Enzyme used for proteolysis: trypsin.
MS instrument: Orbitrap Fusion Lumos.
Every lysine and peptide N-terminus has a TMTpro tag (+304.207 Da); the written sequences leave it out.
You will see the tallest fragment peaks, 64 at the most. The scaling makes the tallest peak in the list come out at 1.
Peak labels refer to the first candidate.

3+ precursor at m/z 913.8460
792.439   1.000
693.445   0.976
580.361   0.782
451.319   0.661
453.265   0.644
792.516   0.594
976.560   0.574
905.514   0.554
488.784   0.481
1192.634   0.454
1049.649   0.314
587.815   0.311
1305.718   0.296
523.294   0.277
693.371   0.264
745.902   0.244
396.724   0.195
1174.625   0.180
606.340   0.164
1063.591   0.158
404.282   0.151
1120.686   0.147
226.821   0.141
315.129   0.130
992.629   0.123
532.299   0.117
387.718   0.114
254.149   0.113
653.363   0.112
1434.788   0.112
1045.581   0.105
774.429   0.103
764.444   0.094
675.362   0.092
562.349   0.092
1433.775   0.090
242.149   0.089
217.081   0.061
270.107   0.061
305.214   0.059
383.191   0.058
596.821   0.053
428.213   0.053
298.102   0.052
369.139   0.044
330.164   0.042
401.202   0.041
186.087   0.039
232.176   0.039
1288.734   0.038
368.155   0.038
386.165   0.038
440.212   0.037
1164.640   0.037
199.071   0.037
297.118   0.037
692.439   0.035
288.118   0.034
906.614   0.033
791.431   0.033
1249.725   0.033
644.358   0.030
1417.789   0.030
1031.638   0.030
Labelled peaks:
y1	451.319
y2	580.361
y3	693.445
y4	792.516
y6	992.629
y7	1049.649
y8	1120.686
y9	1249.725
b1	404.282
b3	606.340
b4	693.371
b5	792.439
b6	905.514
b7	976.560
b8	1063.591
b9	1192.634
b10	1305.718
b11	1433.775
y2-18	562.349
y7-18	1031.638
y10-18	1288.734
y11-17	1417.789
b4-18	675.362
b5-18	774.429
b8-18	1045.581
b9-18	1174.625
a5	764.444
a9	1164.640
QG internal	186.087
SE-18 internal	199.071
SE internal	217.081
IQ internal	242.149
ASE-18 internal	270.107
ASE internal	288.118
QGE-18 internal	297.118
QGE internal	315.129
SEI internal	330.164
QGEA internal	386.165
LASE internal	401.202
EIQG internal	428.213
tag ion	305.214
b11 13C	1434.788
Potential peptides:
* VSDSVLASEIQGEAGSLVIEK [confident, 99%]
Chemical formula: C107[13C]14H205N25[15N]4O41; Mass error: -1.4 ppm; Explained intensity: 74%; Backbone bonds with an ion: 18 of 20; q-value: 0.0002; Measured neutral mass: 2738.516 Da; Order taken from the database: S2-D3, S16-L17